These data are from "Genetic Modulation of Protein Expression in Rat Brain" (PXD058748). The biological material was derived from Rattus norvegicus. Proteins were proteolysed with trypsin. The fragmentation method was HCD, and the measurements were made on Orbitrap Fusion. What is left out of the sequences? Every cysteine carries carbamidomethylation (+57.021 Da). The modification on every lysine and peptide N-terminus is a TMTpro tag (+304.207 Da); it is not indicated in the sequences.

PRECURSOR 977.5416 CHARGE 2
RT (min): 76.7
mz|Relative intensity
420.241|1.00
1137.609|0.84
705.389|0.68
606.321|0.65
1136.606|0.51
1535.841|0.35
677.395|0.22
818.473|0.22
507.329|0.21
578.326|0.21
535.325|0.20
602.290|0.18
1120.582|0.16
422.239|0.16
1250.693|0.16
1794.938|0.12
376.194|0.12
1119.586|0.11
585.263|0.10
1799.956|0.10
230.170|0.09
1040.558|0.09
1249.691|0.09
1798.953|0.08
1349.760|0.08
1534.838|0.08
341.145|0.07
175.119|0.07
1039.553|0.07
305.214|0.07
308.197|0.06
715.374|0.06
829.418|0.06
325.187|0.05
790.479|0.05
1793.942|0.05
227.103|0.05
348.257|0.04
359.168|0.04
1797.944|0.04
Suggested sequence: DWVIPPINLPENSR [99%]
Modifications: only the fixed ones | Formula: C83[13C]7H141N21[15N]2O25 | Bond coverage: 10 of 13 | Protein: Cadherin-2 (Cdh2, Q9Z1Y3) | Neutral mass: 1953.069 Da | Order not fixed by the main ion series: P6-I7, P10-E11, N12-S13
Matched peaks: b1 420.241, b3 705.389, b2 606.321, y10 1136.606, a3 677.395, b4 818.473, a2 578.326, int(PPINL) 535.325, y5 602.290, int(PPIN) 422.239, y3 376.194, y10-NH3 1119.586, y5-NH3 585.263, y9 M+1 1040.558, y11 1249.691, y13 1534.838, int(PEN) 341.145, y1 175.119, y9 1039.553, intact tag 305.214, int(IPP) 308.197, y6 715.374, y7 829.418, int(PIN) 325.187, a4 790.479, int(PE) 227.103, y3-NH3 359.168